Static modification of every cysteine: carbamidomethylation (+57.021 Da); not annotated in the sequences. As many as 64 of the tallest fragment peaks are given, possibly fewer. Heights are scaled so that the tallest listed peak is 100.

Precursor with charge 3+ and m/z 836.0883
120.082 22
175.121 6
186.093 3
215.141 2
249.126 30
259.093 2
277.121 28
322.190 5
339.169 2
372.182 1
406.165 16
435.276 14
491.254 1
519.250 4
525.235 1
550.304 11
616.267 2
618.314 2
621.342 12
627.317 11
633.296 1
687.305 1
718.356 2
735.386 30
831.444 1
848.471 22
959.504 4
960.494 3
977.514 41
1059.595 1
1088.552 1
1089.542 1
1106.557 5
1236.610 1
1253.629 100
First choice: [Acetyl]-DFYTSITRARFEELNADLFR
Estimated confidence: secure, 99%
Mods: acetylation on the N-terminus
Error: +5.7 ppm
Matched intensity: 89%
Bond coverage: 10 of 19
Neutral mass: 2505.243 Da
Order not shown by the fragments: D1-R10
Fragment ions:
- y1, 175.121
- y2, 322.190
- y3, 435.276
- y4, 550.304
- y5, 621.342
- y6, 735.386
- y7, 848.471
- y8, 977.514
- y9, 1106.557
- b10, 1253.629
- b10^2+, 627.317
- y6-NH3, 718.356
- y7-NH3, 831.444
- y8-H2O, 959.504
- y8-NH3, 960.494
- y9-H2O, 1088.552
- y9-NH3, 1089.542
- b10-NH3, 1236.610
- b10-H2O^2+, 618.314
- a2, 277.121
- int IT, 215.141
- int EE, 259.093
- int EEL, 372.182
- int FEE, 406.165
- int FEEL, 519.250
- imm(F), 120.082

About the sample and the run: Sample origin: Homo sapiens. Fragmentation type: HCD.